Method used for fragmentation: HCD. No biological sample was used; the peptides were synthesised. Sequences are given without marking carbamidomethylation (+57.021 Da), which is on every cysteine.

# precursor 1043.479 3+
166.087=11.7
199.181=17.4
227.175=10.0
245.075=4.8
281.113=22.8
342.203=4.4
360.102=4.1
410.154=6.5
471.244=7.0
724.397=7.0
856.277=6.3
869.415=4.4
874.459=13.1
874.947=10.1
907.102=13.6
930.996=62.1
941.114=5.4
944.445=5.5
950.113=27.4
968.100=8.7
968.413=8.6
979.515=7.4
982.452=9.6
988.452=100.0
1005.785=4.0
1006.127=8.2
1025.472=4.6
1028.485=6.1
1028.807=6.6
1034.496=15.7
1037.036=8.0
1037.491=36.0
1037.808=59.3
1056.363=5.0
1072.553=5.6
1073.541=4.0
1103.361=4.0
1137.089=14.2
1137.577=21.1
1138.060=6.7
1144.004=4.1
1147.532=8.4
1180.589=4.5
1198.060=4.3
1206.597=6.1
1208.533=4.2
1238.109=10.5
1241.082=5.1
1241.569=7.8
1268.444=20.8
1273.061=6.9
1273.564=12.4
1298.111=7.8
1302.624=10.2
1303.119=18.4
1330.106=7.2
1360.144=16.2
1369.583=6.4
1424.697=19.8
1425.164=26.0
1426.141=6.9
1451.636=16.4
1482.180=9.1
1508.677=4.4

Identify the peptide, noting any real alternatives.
{"ILDEIEEHNIKIYHLPDAESDEDEDF": "very high, 99%"}

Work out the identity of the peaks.
166.087: y1
199.181: a2
227.175: b2
245.075: DE internal
281.113: y2
342.203: b3
360.102: DED internal
410.154: y3
471.244: b4
724.397: b12^2
856.277: y7
874.459: b14^2
930.996: b15^2
979.515: b16^2
1005.785: y25^3
1006.127: y25^3 isotope
1037.036: b17^2
1037.491: precursor-H2O^3
1037.808: precursor-NH3^3
1056.363: y9
1072.553: b18^2
1137.089: b19^2
1144.004: y19^2
1180.589: b20^2
1206.597: b10
1208.533: y20^2
1238.109: b21^2
1268.444: y11
1273.061: y21^2
1273.564: y21^2 isotope
1302.624: b22^2
1303.119: b22^2 isotope
1360.144: b23^2
1451.636: y24^2
1482.180: b25^2